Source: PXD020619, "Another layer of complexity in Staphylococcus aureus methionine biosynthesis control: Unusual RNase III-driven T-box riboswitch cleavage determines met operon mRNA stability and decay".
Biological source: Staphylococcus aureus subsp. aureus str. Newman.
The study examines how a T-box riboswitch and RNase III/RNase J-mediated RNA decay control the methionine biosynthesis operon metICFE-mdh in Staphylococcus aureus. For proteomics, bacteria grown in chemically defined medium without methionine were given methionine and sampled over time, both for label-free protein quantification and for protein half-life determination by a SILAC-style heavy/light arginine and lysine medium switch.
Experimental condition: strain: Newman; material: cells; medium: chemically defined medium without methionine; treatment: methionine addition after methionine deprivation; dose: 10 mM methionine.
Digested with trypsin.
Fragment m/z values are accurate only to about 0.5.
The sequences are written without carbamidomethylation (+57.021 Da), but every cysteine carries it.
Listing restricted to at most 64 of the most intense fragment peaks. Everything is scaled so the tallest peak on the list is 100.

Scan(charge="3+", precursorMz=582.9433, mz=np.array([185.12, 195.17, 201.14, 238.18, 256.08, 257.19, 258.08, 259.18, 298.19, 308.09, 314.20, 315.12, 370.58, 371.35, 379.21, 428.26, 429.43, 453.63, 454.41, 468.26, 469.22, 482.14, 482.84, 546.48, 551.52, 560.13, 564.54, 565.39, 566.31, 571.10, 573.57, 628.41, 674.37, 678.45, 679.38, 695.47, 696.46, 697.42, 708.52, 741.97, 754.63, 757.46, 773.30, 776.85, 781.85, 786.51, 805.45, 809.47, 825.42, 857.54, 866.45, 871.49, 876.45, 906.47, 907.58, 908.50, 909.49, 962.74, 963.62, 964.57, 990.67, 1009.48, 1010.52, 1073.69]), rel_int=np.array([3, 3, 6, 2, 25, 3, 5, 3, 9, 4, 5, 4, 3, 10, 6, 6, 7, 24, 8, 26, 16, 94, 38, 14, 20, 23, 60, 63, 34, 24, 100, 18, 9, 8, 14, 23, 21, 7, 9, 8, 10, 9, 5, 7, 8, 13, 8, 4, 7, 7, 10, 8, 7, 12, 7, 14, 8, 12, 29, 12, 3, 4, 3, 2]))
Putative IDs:
* MR[Label:13C(6)15N(4)]QTFMANESNIER[Label:13C(6)15N(4)]: likely, 80%
Neutral mass: 1745.808 Da
Peak labels:
185.12: y1
314.20: y2
628.41: y5
757.46: y6
379.21: y6^2
871.49: y7
298.19: b2
674.37: b5
805.45: b6
876.45: b7
560.13: b9^2
781.85: b13^2
551.52: b9-H2O^2
708.52: b12-H2O^2